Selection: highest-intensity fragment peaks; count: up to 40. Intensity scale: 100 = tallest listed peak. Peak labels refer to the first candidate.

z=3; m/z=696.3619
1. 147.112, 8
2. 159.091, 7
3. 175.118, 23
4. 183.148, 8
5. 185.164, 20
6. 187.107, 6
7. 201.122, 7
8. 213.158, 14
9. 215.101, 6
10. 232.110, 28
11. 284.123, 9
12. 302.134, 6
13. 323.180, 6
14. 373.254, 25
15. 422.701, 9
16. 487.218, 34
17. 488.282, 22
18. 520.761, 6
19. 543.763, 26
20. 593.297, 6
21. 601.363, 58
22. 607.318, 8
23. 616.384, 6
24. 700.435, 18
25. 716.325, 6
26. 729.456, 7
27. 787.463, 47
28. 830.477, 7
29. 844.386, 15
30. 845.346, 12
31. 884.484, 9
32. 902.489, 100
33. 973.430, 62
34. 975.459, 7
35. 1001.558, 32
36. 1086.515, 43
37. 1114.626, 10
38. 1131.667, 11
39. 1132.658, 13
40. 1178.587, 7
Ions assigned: no ion series assigned
Proposed peptides: unidentified
Measured neutral mass: 2086.064 Da

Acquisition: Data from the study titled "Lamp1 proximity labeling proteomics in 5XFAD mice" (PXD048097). Source species: Mus musculus. Sample conditions: treatment: proximity labeling with Lamp1 bait. The enzyme used for digestion was trypsin. Instrument used: Q Exactive. Fragmentation used: HCD.